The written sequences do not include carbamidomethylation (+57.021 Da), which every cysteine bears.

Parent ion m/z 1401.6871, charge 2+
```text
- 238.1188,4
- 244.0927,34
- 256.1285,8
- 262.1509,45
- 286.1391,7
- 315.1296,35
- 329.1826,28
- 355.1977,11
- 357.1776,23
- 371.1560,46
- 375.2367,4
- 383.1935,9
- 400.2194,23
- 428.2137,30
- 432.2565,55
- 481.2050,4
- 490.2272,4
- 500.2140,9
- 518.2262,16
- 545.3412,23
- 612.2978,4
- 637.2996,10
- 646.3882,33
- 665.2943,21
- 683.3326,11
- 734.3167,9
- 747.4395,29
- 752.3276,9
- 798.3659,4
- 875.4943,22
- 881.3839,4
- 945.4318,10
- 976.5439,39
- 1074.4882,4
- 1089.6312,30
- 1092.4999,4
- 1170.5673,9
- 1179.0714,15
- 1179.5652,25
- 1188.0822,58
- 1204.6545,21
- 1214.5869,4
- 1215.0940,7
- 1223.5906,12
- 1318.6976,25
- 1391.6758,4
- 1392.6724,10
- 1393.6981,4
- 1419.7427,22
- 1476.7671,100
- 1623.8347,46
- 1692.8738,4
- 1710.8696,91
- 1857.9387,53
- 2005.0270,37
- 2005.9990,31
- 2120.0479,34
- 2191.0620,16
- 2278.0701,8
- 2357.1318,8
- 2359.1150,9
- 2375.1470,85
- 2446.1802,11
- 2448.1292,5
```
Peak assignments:
- y2 +SR, 262.1509
- y3 +I, 375.2367
- y4 +G, 432.2565
- y5 +L, 545.3412
- y6 +T, 646.3882
- y7 +T, 747.4395
- y8 +Q, 875.4943
- y9 +T, 976.5439
- y10 +L, 1089.6312
- y11 +D, 1204.6545
- y12 +N, 1318.6976
- y13 +T, 1419.7427
- y14 +G, 1476.7671
- y15 +F, 1623.8347
- y16 +S, 1710.8696
- y17 +F, 1857.9387
- y19 +DF, 2120.0479
- y20 +A, 2191.0620
- y22 +PS, 2375.1470
- y22 2+, 1188.0822
- y23 +A, 2446.1802
- y23 2+, 1223.5906
- b3 +AGD, 244.0927
- b4 +I, 357.1776
- b5 +A, 428.2137
- b7 +PS, 612.2978
- b8 +A, 683.3326
- b9 +D, 798.3659
- b10 +F, 945.4318
- b11 +F, 1092.4999
- y16-H2O, 1692.8738
- y22-H2O, 2357.1318
- y22-H2O 2+, 1179.0714
- y22-NH3 2+, 1179.5652
- y23-H2O 2+, 1214.5869
- y23-NH3 2+, 1215.0940
- b11-H2O, 1074.4882
- a4, 329.1826
- a5, 400.2194
- parent-H2O 2+, 1392.6724
- APS-H2O internal, 238.1188
- APS internal, 256.1285
- GDI internal, 286.1391
- PSAD internal, 371.1560
- ADFF internal, 481.2050
- PSADF internal, 518.2262
- PSADFF internal, 665.2943
Sequence: AGDIAPSADFFSFGTNDLTQTTLGISR
Conf.: 0.99
Runners-up: none in contention
Formula: C123H188N32O43
Monoisotopic mass: 2801.3508 Da
Share of listed intensity explained: 85%
Bond coverage: 22 of 26
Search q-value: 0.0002
Observed mass: 2801.360 Da
Order not fixed by the main ion series: A1-D3, P6-S7, S26-R27

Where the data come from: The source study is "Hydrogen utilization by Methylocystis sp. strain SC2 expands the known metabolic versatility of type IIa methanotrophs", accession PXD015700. Sample origin: Methylocystis hydrogenophila. The sample: strain: SC2; material: cells. Cleavage enzyme: trypsin. The measurements were made on Q Exactive.